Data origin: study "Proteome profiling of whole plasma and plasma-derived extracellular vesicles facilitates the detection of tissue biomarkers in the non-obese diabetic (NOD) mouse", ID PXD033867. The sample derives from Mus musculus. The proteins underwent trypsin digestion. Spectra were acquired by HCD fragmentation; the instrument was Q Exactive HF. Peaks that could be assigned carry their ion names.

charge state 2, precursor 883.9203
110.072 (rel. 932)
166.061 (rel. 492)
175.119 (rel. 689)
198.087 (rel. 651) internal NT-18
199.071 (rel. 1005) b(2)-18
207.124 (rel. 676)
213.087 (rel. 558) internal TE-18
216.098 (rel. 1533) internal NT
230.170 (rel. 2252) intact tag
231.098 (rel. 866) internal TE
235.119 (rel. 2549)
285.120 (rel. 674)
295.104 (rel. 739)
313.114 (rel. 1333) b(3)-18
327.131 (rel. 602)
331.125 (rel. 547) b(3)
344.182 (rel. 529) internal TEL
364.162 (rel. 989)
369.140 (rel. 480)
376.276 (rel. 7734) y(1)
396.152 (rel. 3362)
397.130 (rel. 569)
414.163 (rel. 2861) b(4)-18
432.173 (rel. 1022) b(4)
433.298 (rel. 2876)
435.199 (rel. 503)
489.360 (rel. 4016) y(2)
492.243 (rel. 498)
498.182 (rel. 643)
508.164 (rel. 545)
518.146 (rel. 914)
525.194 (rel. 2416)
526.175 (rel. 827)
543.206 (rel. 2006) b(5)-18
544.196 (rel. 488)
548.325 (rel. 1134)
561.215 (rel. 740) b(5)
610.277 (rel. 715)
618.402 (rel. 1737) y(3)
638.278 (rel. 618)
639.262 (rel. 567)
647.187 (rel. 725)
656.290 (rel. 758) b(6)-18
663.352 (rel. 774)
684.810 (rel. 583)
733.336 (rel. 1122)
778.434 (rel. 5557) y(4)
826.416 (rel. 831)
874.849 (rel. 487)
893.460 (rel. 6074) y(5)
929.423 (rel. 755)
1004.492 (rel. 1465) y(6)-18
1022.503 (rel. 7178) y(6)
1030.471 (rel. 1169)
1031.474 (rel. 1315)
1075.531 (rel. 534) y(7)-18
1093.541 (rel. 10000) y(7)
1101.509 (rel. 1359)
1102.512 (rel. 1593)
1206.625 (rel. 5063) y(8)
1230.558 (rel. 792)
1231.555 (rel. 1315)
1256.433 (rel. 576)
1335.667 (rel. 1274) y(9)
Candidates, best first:
- ESNTELAEDC[Carbamidomethyl]EIK[TMT6plex] [99%]
Mods: carbamidomethylation on C10 and a TMT 6/10/11-plex tag on K13; Molecular formula: C69[13C]4H120N17[15N]O30S; Calculated mass: 1765.8243 Da; Share of listed intensity explained: 63%; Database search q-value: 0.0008